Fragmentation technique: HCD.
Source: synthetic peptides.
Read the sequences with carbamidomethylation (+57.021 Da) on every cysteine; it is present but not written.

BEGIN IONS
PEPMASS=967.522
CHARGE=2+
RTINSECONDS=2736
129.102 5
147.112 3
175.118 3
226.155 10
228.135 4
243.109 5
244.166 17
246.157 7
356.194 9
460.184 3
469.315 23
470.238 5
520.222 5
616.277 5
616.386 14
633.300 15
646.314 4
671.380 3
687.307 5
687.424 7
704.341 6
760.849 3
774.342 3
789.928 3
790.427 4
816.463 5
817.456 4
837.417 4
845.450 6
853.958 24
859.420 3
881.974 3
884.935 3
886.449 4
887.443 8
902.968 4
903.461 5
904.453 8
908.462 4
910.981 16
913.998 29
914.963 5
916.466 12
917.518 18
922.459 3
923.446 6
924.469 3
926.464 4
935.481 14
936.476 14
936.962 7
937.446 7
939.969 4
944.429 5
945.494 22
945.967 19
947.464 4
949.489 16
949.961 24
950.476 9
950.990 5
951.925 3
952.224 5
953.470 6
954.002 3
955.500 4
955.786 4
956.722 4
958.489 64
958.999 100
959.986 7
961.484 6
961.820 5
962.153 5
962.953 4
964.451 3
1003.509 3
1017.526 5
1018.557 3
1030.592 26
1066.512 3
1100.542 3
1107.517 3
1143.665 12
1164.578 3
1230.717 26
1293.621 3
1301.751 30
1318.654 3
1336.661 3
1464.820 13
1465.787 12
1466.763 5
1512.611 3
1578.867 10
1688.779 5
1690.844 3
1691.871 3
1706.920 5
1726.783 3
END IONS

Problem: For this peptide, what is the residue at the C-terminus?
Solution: That is lysine (K).

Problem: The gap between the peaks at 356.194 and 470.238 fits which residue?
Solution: The separation is 114.044, consistent with asparagine (N) at residue mass 114.043.

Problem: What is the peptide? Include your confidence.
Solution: INQNYASIITEAFPKPK
Confidence in the match: 99%

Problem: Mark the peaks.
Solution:
129.102	y(1)-H2O
147.112	y(1)
226.155	y(2)-H2O
228.135	b(2)
243.109	int(NQ)
244.166	y(2)
356.194	b(3)
469.315	y(4)
470.238	b(4)
616.277	b(5)-NH3
616.386	y(5)
633.300	b(5)
687.307	b(6)-NH3
687.424	y(6)
704.341	b(6)
774.342	b(7)-NH3
789.928	y(14)++
790.427	y(14)++ isotope
816.463	y(7)
837.417	b(15)-NH3++
845.450	y(15)-NH3++
853.958	y(15)++
886.449	b(8)-H2O
887.443	b(8)-NH3
904.453	b(8)
910.981	y(16)++
917.518	y(8)
958.999	precursor-NH3++
1017.526	b(9)
1030.592	y(9)
1143.665	y(10)
1230.717	y(11)
1301.751	y(12)
1318.654	b(12)
1464.820	y(13)
1578.867	y(14)
1706.920	y(15)

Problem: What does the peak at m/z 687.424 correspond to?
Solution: m/z 687.424 represents y(6), namely the last 6 residues (AFPKPK), charge 1+.

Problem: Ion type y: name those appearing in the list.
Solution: y1, y2, y4, y5, y6, y7, y8, y9, y10, y11, y12, y13, y14, y15 and y16.

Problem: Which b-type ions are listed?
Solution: b2, b3, b4, b5, b6, b8, b9 and b12.